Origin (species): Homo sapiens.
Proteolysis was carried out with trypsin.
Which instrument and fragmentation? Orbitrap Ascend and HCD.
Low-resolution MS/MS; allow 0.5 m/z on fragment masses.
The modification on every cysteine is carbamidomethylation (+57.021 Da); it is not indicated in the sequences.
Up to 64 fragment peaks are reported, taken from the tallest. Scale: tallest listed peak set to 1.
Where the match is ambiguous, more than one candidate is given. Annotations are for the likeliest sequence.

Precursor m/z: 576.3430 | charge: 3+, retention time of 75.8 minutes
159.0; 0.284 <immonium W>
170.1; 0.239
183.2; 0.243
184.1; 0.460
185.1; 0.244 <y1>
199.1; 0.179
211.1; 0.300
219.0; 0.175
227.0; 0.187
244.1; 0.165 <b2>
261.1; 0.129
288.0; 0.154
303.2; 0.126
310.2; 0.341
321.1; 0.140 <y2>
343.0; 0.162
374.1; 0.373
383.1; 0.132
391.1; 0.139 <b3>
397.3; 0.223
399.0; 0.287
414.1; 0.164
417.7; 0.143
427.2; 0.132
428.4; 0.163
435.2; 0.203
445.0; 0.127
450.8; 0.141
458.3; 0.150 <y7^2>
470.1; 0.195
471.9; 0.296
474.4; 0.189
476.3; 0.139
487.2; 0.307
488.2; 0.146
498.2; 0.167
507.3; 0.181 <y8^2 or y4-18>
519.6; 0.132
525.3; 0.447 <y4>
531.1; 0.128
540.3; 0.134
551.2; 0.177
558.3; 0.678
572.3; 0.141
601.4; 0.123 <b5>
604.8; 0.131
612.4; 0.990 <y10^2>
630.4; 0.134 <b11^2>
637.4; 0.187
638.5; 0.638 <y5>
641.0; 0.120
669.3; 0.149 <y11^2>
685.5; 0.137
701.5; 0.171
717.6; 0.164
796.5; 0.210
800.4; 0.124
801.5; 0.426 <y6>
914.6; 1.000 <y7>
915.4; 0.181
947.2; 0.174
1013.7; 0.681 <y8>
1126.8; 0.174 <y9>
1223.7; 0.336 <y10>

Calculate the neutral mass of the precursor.
Using (m/z − 1.00728) × 3, the mass is 1726.007 Da.

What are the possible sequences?
WGFIPLVIYLGFK(+8.01)R(+10.01)
Confidence in the match: very high

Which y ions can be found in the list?
y1, y2, y4, y5, y6, y7, y8, y9, y10 and y11.

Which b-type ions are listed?
b2, b3, b5 and b11.

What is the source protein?
Mitochondrial import receptor subunit TOM7 homolog (TOMM7, Q9P0U1), residues 25 to 38.